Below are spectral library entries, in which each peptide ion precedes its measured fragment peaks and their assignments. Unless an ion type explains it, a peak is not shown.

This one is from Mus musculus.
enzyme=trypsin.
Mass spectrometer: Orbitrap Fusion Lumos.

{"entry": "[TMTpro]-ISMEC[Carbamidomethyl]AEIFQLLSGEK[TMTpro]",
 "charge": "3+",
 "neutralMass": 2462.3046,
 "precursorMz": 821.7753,
 "peakList": [[120.080, 40, "immonium F"], [201.086, 11, "int(AE)"], [201.123, 6, "int(LS)"], [242.149, 5, "int(QL)"], [276.134, 15, "int(FQ)"], [305.214, 28, "tag ion"], [361.117, 8, "int(EC[Carbamidomethyl]A)"], [390.303, 9, "a1"], [418.298, 28, "b1"], [451.319, 77, "y1"], [505.329, 12, "b2"], [580.362, 13, "y2"], [636.369, 13, "b3"], [637.382, 37, "y3"], [724.414, 38, "y4"], [765.412, 38, "b4"], [837.493, 21, "y5"], [905.470, 28, "y13-H2O^2"], [925.444, 36, "b5"], [996.480, 31, "b6"], [1125.521, 100, "b7"], [1238.606, 13, "b8"]]}
ID confidence: 0.99

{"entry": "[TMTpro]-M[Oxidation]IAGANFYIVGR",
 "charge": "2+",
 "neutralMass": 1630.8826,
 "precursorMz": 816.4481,
 "peakList": [[120.080, 68, "immonium F"], [136.075, 78, "immonium Y"], [158.092, 27, "y1-NH3"], [175.118, 100, "y1"], [215.113, 26, "y2-NH3"], [232.140, 30, "y2"], [243.108, 19, "int(GAN)"], [305.214, 75, "tag ion"], [314.181, 23, "y3-NH3"], [331.208, 20, "y3"], [390.176, 20, "int(GANF)"], [425.181, 25, "int(NFY)"], [444.292, 23, "y4"], [452.249, 22, "b1"], [501.335, 25, "b2-CH4SO"], [572.372, 22, "b3-CH4SO"], [607.354, 28, "y5"], [629.393, 31, "b4-CH4SO"], [700.430, 32, "b5-CH4SO"], [754.422, 20, "y6"], [814.473, 52, "b6-CH4SO"], [851.438, 22, "y7-NH3"], [868.465, 19, "y7"], [878.467, 41, "b6"], [961.540, 35, "b7-CH4SO"], [996.525, 50, "y9"], [1007.529, 28, "b7-H2O"], [1025.539, 19, "b7"], [1067.561, 86, "y10"], [1124.601, 22, "b8-CH4SO"], [1180.644, 77, "y11"]]}
ID confidence: 0.99

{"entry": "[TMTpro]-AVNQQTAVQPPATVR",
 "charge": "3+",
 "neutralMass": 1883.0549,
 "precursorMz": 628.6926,
 "peakList": [[175.118, 23, "y1"], [243.108, 5, "int(NQ)"], [266.149, 5, "int(PPA)"], [270.144, 6, "int(PAT)"], [272.165, 5, "y5^2"], [305.213, 16, "tag ion"], [320.691, 9, "y6^2"], [348.256, 9, "a1"], [376.251, 80, "b1"], [446.270, 5, "y4"], [466.265, 5, "int(PPATV)"], [475.319, 64, "b2"], [526.297, 6, "y5-NH3"], [543.323, 25, "y5"], [589.361, 49, "b3"], [623.350, 20, "y6-NH3"], [640.376, 100, "y6"], [689.426, 5, "a4"], [700.393, 11, "b4-NH3"], [717.419, 33, "b4"], [750.423, 6, "y7-H2O"], [751.407, 15, "y7-NH3"], [768.434, 33, "y7"], [845.478, 7, "b5"], [867.502, 29, "y8"], [938.539, 24, "y9"], [1039.586, 24, "y10"]]}
ID confidence: 0.99

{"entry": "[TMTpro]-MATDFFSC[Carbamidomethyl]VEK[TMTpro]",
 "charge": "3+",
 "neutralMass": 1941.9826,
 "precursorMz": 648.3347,
 "peakList": [[120.080, 100, "immonium F"], [305.214, 27, "tag ion"], [436.253, 14, "b1"], [451.319, 84, "y1"], [507.290, 12, "b2"], [562.349, 7, "y2-H2O"], [580.361, 38, "y2"], [608.339, 6, "b3"], [679.428, 20, "y3"], [723.365, 76, "b4"], [839.458, 8, "y4"], [842.442, 7, "a5"], [870.433, 56, "b5"], [926.492, 7, "y5"]]}
ID confidence: 0.99

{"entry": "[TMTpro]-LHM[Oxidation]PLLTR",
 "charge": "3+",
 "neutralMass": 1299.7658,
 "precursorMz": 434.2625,
 "peakList": [[110.071, 87, "immonium H"], [158.092, 5, "y1-NH3"], [175.119, 24, "y1"], [183.149, 12, "int(PL-CO)"], [211.144, 15, "int(PL)"], [215.139, 3, "int(LT)"], [259.140, 8, "y2-NH3"], [300.197, 4, "y5^2"], [305.214, 78, "tag ion"], [389.250, 13, "y3"], [390.303, 24, "a1"], [418.298, 100, "b1"], [502.333, 18, "y4"], [527.362, 25, "a2"], [555.357, 46, "b2"], [582.360, 7, "y5-NH3"], [599.386, 66, "y5"], [638.394, 6, "b3-CH4SO"], [682.423, 19, "y6-CH4SO"], [702.391, 5, "b3"], [819.481, 4, "y7-CH4SO"]]}
ID confidence: 0.99